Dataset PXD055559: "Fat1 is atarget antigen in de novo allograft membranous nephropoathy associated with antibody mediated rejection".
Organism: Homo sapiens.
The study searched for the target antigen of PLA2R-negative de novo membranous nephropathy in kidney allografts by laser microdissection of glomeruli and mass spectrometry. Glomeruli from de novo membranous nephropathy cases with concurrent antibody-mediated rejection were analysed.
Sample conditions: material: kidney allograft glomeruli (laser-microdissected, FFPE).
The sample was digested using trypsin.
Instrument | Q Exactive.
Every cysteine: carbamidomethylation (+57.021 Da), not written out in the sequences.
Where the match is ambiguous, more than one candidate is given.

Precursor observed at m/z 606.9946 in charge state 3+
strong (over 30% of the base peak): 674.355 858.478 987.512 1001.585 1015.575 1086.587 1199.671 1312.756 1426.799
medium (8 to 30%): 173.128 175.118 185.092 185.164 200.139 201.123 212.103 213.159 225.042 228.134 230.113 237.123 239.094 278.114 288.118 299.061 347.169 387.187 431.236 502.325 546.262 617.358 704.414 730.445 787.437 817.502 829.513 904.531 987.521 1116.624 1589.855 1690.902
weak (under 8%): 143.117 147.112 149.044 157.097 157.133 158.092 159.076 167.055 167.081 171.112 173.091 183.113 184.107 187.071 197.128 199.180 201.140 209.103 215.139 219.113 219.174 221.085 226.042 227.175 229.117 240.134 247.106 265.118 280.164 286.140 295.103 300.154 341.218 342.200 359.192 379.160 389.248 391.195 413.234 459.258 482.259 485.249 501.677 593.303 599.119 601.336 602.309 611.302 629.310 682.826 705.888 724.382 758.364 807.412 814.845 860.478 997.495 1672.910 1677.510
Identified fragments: nothing assigned
Candidate: not identified
Observed mass: 1817.962 Da